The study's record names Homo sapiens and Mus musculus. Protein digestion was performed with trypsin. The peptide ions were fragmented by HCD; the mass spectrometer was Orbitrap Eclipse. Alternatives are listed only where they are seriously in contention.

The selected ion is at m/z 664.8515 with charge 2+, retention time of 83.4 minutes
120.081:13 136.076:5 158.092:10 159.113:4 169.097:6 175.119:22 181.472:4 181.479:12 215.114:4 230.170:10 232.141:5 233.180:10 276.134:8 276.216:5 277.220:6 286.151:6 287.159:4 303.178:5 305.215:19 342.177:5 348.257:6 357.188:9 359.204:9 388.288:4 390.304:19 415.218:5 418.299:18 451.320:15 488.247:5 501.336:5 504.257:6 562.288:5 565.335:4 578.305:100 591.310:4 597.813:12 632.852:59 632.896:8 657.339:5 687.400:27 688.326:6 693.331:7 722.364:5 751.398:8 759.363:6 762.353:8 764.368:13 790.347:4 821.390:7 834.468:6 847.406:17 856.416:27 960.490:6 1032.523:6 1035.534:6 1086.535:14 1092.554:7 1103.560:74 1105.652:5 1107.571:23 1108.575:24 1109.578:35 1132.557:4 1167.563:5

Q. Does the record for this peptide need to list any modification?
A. The answer is yes: a TMTpro tag on the N-terminus and oxidation on M2.

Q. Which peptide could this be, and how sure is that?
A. (+304.21)-LM(+15.99)ADFQAGR (almost certain)

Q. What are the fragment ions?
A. {"immonium F": 120.08, "y1-17": 158.09, "y1": 175.12, "y2-17": 215.11, "y2": 232.14, "y3-17": 286.15, "y3": 303.18, "cleaved tag": 305.22, "a1": 390.30, "b1": 418.30, "b2-64": 501.34, "b2": 565.34, "y5": 578.31, "parent-64^2": 632.85, "b4-64": 687.40, "y6": 693.33, "b4": 751.40, "y7": 764.37, "b5-64": 834.47, "y8-64": 847.41}